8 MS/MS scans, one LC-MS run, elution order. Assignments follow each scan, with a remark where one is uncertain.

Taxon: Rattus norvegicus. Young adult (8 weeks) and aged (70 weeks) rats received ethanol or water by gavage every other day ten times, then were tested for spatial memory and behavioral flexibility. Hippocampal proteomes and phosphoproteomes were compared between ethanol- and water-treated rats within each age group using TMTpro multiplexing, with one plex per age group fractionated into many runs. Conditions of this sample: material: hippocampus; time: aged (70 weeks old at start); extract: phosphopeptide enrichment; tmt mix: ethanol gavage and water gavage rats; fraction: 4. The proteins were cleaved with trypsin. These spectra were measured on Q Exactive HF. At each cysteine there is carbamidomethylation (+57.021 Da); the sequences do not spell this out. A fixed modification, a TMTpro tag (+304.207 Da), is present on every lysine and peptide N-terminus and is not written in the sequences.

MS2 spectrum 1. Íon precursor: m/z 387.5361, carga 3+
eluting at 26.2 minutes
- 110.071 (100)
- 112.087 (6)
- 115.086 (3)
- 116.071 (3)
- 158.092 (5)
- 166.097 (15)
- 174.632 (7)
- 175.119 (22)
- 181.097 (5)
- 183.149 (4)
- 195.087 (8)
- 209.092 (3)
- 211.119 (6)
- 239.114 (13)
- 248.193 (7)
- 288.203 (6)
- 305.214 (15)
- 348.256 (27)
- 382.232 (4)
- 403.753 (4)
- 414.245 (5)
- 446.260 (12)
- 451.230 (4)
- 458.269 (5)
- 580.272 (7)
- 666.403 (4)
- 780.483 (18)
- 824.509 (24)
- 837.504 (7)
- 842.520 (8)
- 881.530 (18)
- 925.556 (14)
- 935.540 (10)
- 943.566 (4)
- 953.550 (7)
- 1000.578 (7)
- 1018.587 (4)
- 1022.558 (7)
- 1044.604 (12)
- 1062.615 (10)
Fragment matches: nothing assigned
What it could be: no peptide assigned
Observed mass: 1159.586 Da

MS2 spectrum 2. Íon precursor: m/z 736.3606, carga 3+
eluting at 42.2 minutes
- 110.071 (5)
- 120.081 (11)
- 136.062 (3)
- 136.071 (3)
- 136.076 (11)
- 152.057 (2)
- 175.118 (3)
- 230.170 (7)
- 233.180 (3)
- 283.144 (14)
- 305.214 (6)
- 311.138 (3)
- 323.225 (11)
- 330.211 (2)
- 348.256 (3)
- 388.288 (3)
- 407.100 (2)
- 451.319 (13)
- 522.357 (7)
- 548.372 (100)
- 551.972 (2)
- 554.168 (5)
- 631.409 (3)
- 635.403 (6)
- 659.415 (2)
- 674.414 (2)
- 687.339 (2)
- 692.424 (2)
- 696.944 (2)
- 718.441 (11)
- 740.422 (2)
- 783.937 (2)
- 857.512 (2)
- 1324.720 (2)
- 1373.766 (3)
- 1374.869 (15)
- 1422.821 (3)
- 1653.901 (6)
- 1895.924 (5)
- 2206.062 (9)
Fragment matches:
  451.32 y1
  136.08 immonium Y
  120.08 immonium F
  522.36 y2
  305.21 whole tag
  110.07 immonium H
  330.21 y3^2+
  659.42 y3
  857.51 y5
What it could be:
  FYYSSGSSS[Phospho]PTHAK, probability 25%
  FY[Phospho]YSSGSSSPTHAK, probability 15%
  FYY[Phospho]SSGSSSPTHAK, probability 10%
  FYYS[Phospho]SGSSSPTHAK, probability 10%
Observed mass: 2206.060 Da

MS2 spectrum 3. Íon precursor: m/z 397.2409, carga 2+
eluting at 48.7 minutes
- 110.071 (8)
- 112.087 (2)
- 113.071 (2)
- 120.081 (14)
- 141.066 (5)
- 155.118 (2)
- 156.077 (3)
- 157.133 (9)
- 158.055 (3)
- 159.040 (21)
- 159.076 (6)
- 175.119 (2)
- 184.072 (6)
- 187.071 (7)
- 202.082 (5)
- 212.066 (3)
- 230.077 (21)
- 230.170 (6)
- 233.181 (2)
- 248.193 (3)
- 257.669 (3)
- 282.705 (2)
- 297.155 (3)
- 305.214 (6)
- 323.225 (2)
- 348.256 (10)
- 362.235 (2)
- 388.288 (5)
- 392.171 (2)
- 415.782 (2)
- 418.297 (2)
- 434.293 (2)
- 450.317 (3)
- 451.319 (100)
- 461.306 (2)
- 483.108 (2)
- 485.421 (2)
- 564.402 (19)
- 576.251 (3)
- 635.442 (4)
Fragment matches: nothing assigned
What it could be: not identified
Observed mass: 792.467 Da

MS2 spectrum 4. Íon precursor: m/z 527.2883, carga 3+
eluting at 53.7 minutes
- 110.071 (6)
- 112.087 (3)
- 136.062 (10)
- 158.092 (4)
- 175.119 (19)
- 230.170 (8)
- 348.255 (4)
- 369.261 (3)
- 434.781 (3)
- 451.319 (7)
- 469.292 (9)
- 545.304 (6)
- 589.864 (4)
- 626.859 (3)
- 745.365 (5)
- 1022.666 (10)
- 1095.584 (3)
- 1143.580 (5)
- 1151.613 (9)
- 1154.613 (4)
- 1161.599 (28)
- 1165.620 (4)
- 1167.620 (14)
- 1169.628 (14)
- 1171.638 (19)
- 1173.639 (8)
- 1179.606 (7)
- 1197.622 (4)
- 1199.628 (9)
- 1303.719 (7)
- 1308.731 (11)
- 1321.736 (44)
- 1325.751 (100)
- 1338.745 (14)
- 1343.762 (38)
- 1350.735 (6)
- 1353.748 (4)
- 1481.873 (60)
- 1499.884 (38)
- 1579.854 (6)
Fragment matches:
  175.12 y1
  469.29 b3-H3PO4^2+
  545.30 y4
  1579.85 precursor
  745.37 y6-H3PO4
  589.86 b5-H3PO4^2+
  158.09 y1-NH3
  112.09 immonium R-NH3
  434.78 b2^2+
  369.26 b1^2+
What it could be:
  KMS[Phospho]LQER, probability 90%
Mods: phosphorylation on S3
Elemental formula: C52[13C]14H117N14[15N]4O21PS
Bonds covered: 4 of 6
Observed mass: 1578.843 Da
Order not fixed by the main ion series: L4-E6

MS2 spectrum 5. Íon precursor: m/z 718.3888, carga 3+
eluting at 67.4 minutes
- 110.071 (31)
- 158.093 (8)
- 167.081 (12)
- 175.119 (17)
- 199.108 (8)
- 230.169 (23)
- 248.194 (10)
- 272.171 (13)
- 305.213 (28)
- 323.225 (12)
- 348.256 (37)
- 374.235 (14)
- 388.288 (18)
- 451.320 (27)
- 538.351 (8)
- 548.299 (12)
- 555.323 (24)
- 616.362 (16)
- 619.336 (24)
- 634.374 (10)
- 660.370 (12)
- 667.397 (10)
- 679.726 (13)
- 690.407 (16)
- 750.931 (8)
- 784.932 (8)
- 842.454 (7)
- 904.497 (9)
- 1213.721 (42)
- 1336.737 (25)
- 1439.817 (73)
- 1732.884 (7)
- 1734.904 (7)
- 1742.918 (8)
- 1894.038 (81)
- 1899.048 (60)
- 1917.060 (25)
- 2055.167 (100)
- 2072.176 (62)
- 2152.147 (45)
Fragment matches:
  1439.82 y10
  1213.72 y8
  305.21 whole tag
  555.32 y5
  175.12 y1
  616.36 b3-H3PO4
  272.17 y2
  750.93 b8-H3PO4^2+
  784.93 y11^2+
  158.09 y1-NH3
  842.45 b5-H3PO4
What it could be:
  S[Phospho]LEPEPKEPVSPR, probability 98%
Mods: phosphorylation on S1
Elemental formula: C80[13C]14H156N19[15N]4O31P
Bonds covered: 6 of 12
Observed mass: 2152.145 Da
Order not fixed by the main ion series: S1-L2, P4-E5, P6-E8, P9-S11

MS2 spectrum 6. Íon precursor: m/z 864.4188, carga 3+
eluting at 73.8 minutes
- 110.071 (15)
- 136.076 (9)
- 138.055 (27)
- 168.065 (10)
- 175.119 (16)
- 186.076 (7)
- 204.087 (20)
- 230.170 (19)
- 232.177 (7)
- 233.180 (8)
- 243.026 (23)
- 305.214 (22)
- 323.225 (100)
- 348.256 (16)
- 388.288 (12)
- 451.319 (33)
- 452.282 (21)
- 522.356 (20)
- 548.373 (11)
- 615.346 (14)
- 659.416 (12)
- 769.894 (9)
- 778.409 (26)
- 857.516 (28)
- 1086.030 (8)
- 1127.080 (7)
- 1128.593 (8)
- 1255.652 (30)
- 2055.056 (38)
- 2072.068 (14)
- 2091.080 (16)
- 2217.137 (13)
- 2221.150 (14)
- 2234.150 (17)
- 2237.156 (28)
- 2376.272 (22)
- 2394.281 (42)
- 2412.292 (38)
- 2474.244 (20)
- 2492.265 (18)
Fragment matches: nothing assigned
What it could be: no peptide assigned
Observed mass: 2590.235 Da

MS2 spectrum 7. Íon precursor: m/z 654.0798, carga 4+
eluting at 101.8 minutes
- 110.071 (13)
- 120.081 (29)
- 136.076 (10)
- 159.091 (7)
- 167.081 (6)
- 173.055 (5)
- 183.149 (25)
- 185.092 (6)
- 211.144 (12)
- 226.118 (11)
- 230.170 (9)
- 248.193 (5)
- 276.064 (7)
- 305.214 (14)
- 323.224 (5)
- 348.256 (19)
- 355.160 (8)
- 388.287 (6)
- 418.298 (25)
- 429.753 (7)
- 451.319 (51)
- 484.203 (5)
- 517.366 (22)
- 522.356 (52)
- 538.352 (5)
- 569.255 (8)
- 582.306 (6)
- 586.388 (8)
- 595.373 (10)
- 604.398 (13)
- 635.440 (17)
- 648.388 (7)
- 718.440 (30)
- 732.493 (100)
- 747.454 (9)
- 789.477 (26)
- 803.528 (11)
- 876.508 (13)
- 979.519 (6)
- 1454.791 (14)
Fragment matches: nothing assigned
What it could be: none found
Observed mass: 2612.290 Da

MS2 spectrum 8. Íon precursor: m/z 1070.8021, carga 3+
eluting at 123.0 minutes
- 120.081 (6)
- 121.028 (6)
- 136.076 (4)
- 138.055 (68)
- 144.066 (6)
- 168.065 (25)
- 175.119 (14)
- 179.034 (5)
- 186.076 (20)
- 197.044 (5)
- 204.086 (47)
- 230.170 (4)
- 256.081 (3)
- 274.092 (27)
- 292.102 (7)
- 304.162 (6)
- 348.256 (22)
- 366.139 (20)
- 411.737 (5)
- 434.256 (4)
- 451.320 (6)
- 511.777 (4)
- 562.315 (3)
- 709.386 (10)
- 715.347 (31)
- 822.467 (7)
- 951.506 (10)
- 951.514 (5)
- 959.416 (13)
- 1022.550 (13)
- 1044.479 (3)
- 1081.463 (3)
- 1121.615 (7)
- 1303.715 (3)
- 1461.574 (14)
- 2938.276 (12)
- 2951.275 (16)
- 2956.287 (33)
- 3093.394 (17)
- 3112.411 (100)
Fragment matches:
  715.35 y6-H3PO4
  1461.57 y12-H3PO4
  175.12 y1
  1022.55 b6
  959.42 y8-H3PO4
  2938.28 b24-H3PO4
  709.39 b3
  822.47 b4
  1121.62 b7
  304.16 y2
  120.08 immonium F
  951.51 b5
  434.26 b1
  562.32 b2
  1081.46 y20-H3PO4^2+
  1303.72 b9-H2O
What it could be:
  EQFLEAVTVSAGDEEEDEDGS[Phospho]REER, probability 98%
Mods: phosphorylation on S21
Elemental formula: C122[13C]7H202N33[15N]2O58P
Bonds covered: 9 of 24
Observed mass: 3209.384 Da
Order not fixed by the main ion series: T8-E23